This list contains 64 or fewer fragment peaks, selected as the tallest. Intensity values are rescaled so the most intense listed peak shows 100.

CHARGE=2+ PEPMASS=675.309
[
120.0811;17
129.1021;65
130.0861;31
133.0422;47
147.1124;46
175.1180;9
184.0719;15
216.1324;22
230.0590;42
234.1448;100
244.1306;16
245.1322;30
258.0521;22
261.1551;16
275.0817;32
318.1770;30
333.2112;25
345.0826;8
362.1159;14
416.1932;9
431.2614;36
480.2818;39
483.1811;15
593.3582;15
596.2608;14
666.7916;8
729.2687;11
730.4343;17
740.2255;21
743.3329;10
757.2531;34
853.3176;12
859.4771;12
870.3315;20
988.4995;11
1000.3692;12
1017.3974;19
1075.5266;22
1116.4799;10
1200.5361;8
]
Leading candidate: C(cam)NSEEHIFVSK (99%)
Modifications: carbamidomethylation on C1
Formula: C57H88N16O20S
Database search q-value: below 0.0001
Species: Rattus norvegicus
Precursor neutral mass: 1348.603 Da
Order taken from the database: C1-N2
Peak annotations:
- y1, 147.11
- y2, 234.14
- y3, 333.21
- y4, 480.28
- y5, 593.36
- y6, 730.43
- y7, 859.48
- y8, 988.50
- y9, 1075.53
- b2, 275.08
- b3, 362.12
- b6, 757.25
- b7, 870.33
- b8, 1017.40
- b9, 1116.48
- y1-H2O, 129.10
- y1-NH3, 130.09
- y2-H2O, 216.13
- b2-NH3, 258.05
- b3-NH3, 345.08
- b6-NH3, 740.23
- b7-NH3, 853.32
- b8-NH3, 1000.37
- a1, 133.04
- precursor-NH3^2+, 666.79
- SEEH internal, 483.18
- imm. F, 120.08

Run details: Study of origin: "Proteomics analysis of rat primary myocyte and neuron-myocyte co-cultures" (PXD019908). This one is from Rattus norvegicus. Digested with trypsin. Tandem mass spectra were obtained on Q Exactive.